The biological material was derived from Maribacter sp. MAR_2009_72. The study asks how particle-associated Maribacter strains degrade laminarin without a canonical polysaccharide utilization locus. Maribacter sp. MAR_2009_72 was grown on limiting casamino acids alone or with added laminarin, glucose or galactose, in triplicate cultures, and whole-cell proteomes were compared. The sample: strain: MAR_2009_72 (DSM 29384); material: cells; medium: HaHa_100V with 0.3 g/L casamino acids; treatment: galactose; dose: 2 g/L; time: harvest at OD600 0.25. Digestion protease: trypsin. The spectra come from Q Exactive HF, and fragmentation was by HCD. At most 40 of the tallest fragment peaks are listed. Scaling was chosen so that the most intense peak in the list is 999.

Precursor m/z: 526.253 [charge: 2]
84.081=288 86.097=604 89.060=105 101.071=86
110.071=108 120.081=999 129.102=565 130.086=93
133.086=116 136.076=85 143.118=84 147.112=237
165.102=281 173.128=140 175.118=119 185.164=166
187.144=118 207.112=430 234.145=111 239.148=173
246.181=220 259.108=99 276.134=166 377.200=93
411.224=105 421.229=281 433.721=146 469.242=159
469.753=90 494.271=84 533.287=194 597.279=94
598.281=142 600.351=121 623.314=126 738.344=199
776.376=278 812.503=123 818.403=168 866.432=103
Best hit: FQDQGVE(me)SK, very likely
Modified residues: methylation on E7
Chemical formula: C45H70N12O17
Explained intensity: 41%
Bond coverage: 5 of 8
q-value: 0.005
Precursor neutral mass: 1050.491 Da
Residues the ladder does not order: F1-Q2, D3-Q4, G5-V6
Identified fragments:
- immonium K-NH3, 84.081
- immonium Q, 101.071
- immonium F, 120.081
- y(1)-H2O, 129.102
- y(1)-NH3, 130.086
- y(1), 147.112
- y(2), 234.145
- b(2)-NH3, 259.108
- b(2), 276.134
- y(3), 377.200
- y(5), 533.287
- y(7), 776.376